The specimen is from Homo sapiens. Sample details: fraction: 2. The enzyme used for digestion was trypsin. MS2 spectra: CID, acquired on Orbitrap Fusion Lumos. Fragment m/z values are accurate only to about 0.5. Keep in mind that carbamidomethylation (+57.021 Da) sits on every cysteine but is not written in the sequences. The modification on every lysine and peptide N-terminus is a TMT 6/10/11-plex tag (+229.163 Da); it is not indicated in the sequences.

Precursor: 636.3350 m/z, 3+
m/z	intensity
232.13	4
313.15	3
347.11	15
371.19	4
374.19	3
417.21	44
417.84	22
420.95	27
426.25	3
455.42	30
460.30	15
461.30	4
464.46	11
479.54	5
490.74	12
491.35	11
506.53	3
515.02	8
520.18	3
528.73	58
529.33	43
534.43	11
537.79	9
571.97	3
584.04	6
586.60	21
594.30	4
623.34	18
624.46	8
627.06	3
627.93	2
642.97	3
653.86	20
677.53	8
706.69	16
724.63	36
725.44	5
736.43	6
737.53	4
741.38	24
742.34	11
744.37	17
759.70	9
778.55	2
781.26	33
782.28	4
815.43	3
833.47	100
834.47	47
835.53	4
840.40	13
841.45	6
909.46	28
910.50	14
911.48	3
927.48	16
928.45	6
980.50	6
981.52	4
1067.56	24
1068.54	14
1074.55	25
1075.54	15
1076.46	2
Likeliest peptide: YSNFVSFPLYLN[+0.9840]GR - 0.98
Chemical formula: C88[13C]4H132N19[15N]O24; Matched intensity: 73%; Backbone bonds with an ion: 10 of 13; Order not fixed by the main ion series: Y1-N3, G13-R14
Peak identities:
232.13 → y2 +GR
347.11 → y3 +N[+0.9840]
460.30 → y4 +L
623.34 → y5 +Y
736.43 → y6 +L
833.47 → y7 +P
417.21 → y7++
980.50 → y8 +F
490.74 → y8++
1067.56 → y9 +S
534.43 → y9++
584.04 → y10++ +V
594.30 → b3 +YSN
741.38 → b4 +F
840.40 → b5 +V
420.95 → b5++
927.48 → b6 +S
464.46 → b6++
1074.55 → b7 +F
537.79 → b7++
586.60 → b8++ +P
642.97 → b9++ +L
724.63 → b10++ +Y
781.26 → b11++ +L
909.46 → b6-H2O
528.73 → b7-H2O++
461.30 → y4 13C
624.46 → y5 13C
737.53 → y6 13C
742.34 → b4 13C
834.47 → y7 13C
841.45 → b5 13C
928.45 → b6 13C
981.52 → y8 13C
1068.54 → y9 13C
1075.54 → b7 13C